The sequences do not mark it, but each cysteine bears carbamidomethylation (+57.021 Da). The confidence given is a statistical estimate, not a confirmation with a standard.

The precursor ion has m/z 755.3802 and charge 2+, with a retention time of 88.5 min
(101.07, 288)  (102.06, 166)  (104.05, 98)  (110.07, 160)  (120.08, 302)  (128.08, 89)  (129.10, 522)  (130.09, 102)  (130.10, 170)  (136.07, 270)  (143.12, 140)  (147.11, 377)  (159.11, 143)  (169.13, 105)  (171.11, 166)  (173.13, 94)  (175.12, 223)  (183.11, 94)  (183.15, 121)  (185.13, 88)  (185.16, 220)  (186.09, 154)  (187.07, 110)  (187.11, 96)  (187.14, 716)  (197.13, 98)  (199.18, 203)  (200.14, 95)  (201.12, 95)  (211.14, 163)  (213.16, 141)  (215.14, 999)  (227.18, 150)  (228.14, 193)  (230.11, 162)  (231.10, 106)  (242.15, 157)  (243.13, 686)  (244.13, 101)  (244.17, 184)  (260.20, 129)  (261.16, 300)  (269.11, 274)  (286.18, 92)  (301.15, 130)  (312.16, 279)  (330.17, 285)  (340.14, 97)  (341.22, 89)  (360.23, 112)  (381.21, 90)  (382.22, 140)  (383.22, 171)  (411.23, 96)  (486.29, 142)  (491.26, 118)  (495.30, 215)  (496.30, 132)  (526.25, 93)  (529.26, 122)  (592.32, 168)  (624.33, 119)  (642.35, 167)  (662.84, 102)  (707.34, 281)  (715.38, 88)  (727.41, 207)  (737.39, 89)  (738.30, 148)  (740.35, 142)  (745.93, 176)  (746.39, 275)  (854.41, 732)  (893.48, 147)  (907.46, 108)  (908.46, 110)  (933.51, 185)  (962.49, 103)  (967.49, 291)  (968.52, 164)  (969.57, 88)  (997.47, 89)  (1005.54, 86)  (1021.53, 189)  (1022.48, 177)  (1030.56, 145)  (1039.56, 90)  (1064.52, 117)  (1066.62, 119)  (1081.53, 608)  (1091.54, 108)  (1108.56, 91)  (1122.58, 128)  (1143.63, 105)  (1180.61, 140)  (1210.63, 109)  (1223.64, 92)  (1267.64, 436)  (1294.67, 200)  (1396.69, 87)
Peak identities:
147.11  y1
261.16  y2
360.23  y3
491.26  y4
592.32  y5
707.34  y6
854.41  y7
967.49  y8
1081.53  y9
1180.61  y10
1267.64  y11
1396.69  y12
243.13  b2
330.17  b3
129.10  y1-H2O
130.09  y1-NH3
244.13  y2-NH3
1064.52  y9-NH3
312.16  b3-H2O
411.23  b4-H2O
526.25  b5-NH3
215.14  a2
746.39  prec-H2O^2+
301.15  internal-SVN
102.06  immonium E
104.05  immonium M
120.08  immonium F
Peptide: LESVNLFDTMVNK
Estimated probability: 90%
Formula: C66H108N16O22S
Calculated monoisotopic mass: 1508.7545 Da
Precursor error: -5.7 ppm
Matched intensity: 42%
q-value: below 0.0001
Protein match: Protein translocase subunit SecA (secA, A0A6N2WLR3)
Location: 993-1005
Measured neutral mass: 1508.746 Da

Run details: Digested with trypsin. Instrument and fragmentation method: Orbitrap Exploris 480, HCD.